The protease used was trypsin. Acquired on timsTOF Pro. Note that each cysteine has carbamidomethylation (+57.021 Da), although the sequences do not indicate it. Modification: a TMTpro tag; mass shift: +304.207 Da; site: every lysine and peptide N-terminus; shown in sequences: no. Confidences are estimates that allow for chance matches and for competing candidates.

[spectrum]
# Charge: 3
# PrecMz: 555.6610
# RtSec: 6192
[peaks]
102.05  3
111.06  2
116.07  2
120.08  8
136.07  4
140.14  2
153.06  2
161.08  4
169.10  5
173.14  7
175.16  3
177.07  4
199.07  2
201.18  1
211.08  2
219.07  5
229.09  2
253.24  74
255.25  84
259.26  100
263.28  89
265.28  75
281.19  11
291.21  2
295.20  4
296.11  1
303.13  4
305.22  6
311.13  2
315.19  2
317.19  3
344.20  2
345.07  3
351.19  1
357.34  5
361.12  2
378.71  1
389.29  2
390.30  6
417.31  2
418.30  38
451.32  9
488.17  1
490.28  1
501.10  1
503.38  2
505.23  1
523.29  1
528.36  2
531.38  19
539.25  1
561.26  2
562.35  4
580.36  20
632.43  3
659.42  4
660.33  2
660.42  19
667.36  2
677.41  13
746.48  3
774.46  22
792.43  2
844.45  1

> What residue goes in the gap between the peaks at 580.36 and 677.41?
The residue matching the gap of 97.05 is proline (P), residue mass 97.05.

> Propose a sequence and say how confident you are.
LIENVDPEK
Conf.: high, 99%

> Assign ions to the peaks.
102.05 -> imm E, 390.30 -> a1, 418.30 -> b1, 451.32 -> y1, 503.38 -> a2, 531.38 -> b2, 562.35 -> y2-18, 580.36 -> y2, 632.43 -> a3, 660.42 -> b3, 677.41 -> y3, 774.46 -> b4, 792.43 -> y4

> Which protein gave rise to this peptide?
Gamma-soluble NSF attachment protein (Napg, A0A8C2MQ89), residues 124 to 132 (other genes whose proteins hold it: 1).

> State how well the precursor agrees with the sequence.
The calculated m/z equals 555.6620; accordingly, the error equals -1.8 ppm.

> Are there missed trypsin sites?
No missed sites.

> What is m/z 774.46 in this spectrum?
You are looking at b4 at m/z 774.46, which corresponds to the first 4 residues (LIEN), charge 1+.